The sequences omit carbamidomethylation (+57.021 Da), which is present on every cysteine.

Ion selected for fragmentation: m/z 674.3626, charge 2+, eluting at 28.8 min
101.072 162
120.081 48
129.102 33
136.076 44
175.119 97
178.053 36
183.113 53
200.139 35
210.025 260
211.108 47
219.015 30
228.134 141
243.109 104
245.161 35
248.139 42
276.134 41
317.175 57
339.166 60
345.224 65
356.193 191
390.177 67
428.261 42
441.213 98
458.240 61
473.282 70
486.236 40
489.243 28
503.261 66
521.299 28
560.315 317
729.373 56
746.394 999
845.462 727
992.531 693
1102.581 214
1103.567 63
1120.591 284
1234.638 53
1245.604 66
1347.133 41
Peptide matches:
1. LNQFVWSQGIR: 0.99
Modifications: none; Chemical formula: C62H94N18O16; Theoretical neutral mass: 1346.7095 Da; Precursor mass error: +0.8 ppm; Intensity explained: 84%; Residues the ladder does not order: G9-I10
Marked peaks:
imm Q 101.072
imm F 120.081
y1 175.119
a2 200.139
b2-NH3 211.108
b2 228.134
internal-NQ 243.109
internal-QF-CO 248.139
internal-QF 276.134
b3-NH3 339.166
y3 345.224
b3 356.193
internal-NQF 390.177
y4 473.282
b4-NH3 486.236
internal-NQFV 489.243
b4 503.261
y5 560.315
y6-NH3 729.373
y6 746.394
y7 845.462
y8 992.531
y9-H2O 1102.581
y9-NH3 1103.567
y9 1120.591
y10 1234.638

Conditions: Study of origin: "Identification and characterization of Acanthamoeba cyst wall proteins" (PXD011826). The origin of the sample is Acanthamoeba castellanii str. Neff. Experimental condition: strain: Neff; material: purified mature cyst walls. Digested with trypsin.